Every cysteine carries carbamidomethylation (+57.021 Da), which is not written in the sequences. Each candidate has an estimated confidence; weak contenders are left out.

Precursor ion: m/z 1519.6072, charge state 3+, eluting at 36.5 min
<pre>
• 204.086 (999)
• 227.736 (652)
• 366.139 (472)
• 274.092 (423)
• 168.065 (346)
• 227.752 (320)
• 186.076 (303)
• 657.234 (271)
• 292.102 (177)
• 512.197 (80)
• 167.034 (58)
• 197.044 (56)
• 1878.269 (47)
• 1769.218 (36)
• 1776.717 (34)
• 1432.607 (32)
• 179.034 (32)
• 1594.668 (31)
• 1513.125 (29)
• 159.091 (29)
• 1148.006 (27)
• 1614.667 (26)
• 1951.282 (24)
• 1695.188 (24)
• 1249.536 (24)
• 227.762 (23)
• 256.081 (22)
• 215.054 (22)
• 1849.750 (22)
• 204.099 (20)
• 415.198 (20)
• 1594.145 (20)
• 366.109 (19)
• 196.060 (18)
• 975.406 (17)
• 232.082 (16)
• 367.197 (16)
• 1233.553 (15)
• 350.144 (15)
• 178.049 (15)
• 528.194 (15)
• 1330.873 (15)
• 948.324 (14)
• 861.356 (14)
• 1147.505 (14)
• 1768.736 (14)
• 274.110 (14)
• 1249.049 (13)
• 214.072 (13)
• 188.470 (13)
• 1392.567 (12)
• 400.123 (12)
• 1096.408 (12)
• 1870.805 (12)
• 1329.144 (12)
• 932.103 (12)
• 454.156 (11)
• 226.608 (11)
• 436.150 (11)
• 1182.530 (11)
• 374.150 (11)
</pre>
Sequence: LDWLGN(+2465.89)CSGLNDESYGYK
Assignment confidence: highly likely
PTMs: an N-glycan of composition HexNAc6Hex5Fuc1NeuAc1 on N6
Theoretical neutral mass: 4555.7988 Da
Share of listed intensity explained: 64%
Cleavages seen: 5 of 17
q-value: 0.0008
Neutral mass: 4555.800 Da
Residues the ladder does not order: L1-W3, L4-N6, C7-L10, D12-Y15, G16-K18
Fragment annotation: y3 at 367.197, y7 at 861.356, y8 at 975.406, y12 at 1392.567, b3 at 415.198, ox HexNAc-2H2O at 168.065, ox HexNAc-H2O at 186.076, ox HexNAc at 204.086, ox NeuAc-H2O at 274.092, ox NeuAc at 292.102, ox HexHexNAc at 366.139, ox HexHexNAcFuc at 512.197, ox Hex2HexNAc at 528.194, ox HexHexNAcNeuAc at 657.234, Y1^2 at 1147.505, Y2^2 at 1249.049, W immonium at 159.091, Y1^2 iso1 at 1148.006

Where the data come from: Digestion: trypsin. Fragmentation by HCD.